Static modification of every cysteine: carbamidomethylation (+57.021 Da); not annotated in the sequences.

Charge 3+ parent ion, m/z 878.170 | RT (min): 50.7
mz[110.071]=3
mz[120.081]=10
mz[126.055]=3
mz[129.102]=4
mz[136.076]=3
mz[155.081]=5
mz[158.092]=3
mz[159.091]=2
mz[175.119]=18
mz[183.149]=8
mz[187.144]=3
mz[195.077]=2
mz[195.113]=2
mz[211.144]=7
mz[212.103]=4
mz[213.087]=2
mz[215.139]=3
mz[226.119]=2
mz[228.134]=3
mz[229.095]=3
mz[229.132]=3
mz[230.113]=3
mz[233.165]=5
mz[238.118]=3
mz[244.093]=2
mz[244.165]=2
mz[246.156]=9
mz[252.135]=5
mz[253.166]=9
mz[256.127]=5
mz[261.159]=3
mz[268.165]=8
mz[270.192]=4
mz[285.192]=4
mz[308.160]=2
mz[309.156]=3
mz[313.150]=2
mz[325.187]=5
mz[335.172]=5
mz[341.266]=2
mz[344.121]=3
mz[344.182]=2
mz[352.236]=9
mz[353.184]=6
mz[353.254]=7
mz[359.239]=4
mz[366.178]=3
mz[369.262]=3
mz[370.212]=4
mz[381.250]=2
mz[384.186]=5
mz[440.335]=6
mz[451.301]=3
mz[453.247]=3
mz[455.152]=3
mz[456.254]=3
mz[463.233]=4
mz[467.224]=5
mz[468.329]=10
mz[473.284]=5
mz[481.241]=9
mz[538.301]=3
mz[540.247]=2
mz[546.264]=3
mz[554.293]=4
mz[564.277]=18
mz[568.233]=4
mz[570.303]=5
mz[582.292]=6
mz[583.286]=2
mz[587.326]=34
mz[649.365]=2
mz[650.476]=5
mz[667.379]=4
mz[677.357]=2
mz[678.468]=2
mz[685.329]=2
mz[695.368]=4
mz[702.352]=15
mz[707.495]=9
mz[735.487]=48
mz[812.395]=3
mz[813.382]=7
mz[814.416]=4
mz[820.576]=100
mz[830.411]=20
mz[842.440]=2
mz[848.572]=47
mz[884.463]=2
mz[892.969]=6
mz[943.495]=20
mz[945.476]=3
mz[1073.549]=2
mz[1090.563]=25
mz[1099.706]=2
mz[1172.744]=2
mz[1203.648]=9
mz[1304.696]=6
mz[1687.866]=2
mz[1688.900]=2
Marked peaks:
  175.119 y1 +R
  246.156 y2 +A
  359.239 y3 +I
  473.284 y4 +N
  587.326 y5 +N
  702.352 y6 +D
  830.411 y7 +Q
  943.495 y8 +L
  1090.563 y9 +F
  1203.648 y10 +L
  1304.696 y11 +T
  1687.866 y15
  892.969 y16^2 +P
  270.192 b2 +LR
  369.262 b3 +V
  468.329 b4 +V
  678.468 b6 +PL
  735.487 b7 +G
  848.572 b8 +I
  1099.706 b11 +PPG
  158.092 y1-NH3
  229.132 y2-NH3
  456.254 y4-NH3
  570.303 y5-NH3
  685.329 y6-NH3
  812.395 y7-H2O
  813.382 y7-NH3
  884.463 y16-NH3^2
  253.166 b2-NH3
  352.236 b3-NH3
  451.301 b4-NH3
  341.266 a3
  440.335 a4
  707.495 a7
  820.576 a8
  155.081 internal PG
  183.149 internal PL-CO
  187.144 internal TL-CO
  195.113 internal PP
  211.144 internal PL
  212.103 internal TQ-H2O
  215.139 internal TL
  228.134 internal NI
  229.095 internal NN
  230.113 internal TQ
  233.165 internal LF-CO
  238.118 internal PGT-H2O
  244.093 internal QD
  252.135 internal PPG
  256.127 internal PGT
  261.159 internal LF
  268.165 internal PLG
  344.121 internal DNN
  353.184 internal PPGT
  381.250 internal PLGI
  384.186 internal PGTQ
  481.241 internal PPGTQ
  582.292 internal PPGTQT
  120.081 immonium F
Assignment: LRVVPLGIPPGTQTLFLQDNNIAR (very high)
Mods: none
Elemental formula: C119H198N34O33
Cleavages seen: 19 of 23
Neutral mass: 2631.488 Da

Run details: Recorded for this sample: run type: standard. Which fragmentation method? HCD. Source: synthetic peptides.